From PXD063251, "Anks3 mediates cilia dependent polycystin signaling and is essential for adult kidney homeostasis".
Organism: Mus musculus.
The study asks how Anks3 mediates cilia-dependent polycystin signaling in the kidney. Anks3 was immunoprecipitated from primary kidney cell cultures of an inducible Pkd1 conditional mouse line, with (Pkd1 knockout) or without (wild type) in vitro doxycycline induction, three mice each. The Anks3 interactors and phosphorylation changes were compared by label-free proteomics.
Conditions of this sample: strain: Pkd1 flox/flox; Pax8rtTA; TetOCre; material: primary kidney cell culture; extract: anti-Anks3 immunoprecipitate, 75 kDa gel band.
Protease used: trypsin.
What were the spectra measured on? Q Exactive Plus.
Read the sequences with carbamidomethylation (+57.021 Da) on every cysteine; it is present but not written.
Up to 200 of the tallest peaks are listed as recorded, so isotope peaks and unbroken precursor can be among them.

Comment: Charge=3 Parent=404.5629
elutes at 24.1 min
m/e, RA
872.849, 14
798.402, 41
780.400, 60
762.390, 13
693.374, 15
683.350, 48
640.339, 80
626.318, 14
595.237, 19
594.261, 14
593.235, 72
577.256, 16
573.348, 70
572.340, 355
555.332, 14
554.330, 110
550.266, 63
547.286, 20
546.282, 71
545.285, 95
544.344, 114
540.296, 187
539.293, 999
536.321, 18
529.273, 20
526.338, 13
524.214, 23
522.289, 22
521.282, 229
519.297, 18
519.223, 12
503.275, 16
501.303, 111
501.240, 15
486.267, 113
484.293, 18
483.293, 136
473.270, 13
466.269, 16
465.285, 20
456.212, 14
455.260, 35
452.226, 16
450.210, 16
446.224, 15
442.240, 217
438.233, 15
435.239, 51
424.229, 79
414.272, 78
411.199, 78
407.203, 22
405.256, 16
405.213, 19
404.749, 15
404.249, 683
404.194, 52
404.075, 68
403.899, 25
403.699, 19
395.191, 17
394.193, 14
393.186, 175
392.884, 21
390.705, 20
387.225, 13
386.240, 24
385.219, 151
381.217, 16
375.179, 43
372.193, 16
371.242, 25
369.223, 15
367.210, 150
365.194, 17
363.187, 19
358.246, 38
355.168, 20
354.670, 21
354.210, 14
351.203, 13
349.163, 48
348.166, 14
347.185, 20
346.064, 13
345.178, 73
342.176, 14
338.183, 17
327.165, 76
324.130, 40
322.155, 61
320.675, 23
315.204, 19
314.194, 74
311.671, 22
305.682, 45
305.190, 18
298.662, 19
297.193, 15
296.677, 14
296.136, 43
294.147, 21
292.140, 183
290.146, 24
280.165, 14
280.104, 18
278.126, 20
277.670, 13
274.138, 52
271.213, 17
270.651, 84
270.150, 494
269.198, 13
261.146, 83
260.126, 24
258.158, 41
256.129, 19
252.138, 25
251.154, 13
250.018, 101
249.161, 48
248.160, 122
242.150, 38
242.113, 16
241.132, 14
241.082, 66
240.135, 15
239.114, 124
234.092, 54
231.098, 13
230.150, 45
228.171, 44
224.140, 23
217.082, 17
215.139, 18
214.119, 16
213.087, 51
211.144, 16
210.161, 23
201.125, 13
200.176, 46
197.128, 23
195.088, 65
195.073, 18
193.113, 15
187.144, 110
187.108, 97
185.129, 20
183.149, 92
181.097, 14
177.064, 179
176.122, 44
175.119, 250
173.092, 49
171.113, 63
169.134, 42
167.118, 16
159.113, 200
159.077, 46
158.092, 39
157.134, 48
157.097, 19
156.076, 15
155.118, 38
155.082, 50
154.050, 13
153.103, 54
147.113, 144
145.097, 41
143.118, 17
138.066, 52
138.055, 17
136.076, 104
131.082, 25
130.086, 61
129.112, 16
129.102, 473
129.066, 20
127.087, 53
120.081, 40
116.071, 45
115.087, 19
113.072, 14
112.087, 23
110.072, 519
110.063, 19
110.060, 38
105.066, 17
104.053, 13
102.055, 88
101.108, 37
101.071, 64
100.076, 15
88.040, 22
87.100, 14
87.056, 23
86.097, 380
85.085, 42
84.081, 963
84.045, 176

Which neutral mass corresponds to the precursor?
1210.667 Da, calculated as (m/z − 1.00728) × 3.

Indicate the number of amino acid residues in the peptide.
It contains 12 residues.

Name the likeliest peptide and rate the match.
KVSVSATPGHTK, 99%

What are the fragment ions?
84.081: imm(K-NH3), 85.085: imm(K-NH3) isotope, 101.108: a1, 110.072: imm(H), 116.071: y2-NH3++, 127.087: int PG-CO, 129.102: y1-H2O, 130.086: y1-NH3, 131.082: int SA-CO, 145.097: int AT-CO, 147.113: y1, 155.082: int PG, 159.077: int SA, 159.113: int VS-CO, 173.092: int AT, 187.108: int VS, 193.113: y3++, 195.088: int GH, 200.176: a2, 210.161: b2-H2O, 211.144: b2-NH3, 228.171: b2, 230.150: y2-H2O, 239.114: int HT, 242.113: int SAT-H2O, 242.150: b5-H2O++, 248.160: y2, 249.161: y2 isotope, 251.154: b5++, 256.129: int TPG, 260.126: int SAT, 261.146: y5-H2O++, 270.150: y5++, 270.651: y5++ isotope, 274.138: int SVS, 277.670: b6-H2O++, 278.126: int GHT-H2O, 292.140: int PGH, 296.136: int GHT, 297.193: b3-H2O, 311.671: y6-H2O++, 315.204: b3, 320.675: y6++, 327.165: int ATPG, 345.178: int SVSA, 347.185: y7-H2O++, 367.210: y3-H2O, 385.219: y3, 390.705: y8-H2O++, 393.186: int TPGH, 394.193: int TPGH isotope, 414.272: b4, 424.229: y4-H2O, 442.240: y4, 483.293: b5-H2O, 484.293: b5-H2O isotope, 501.303: b5, 521.282: y5-H2O, 522.289: y5-H2O isotope, 539.293: y5, 540.296: y5 isotope, 544.344: a6, 554.330: b6-H2O, 555.332: b6-H2O isotope, 572.340: b6, 573.348: b6 isotope, 640.339: y6, 693.374: y7-H2O, 780.400: y8-H2O

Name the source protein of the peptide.
Large subunit GTPase 1 homolog (Lsg1, Q3UM18), residues 397 to 408.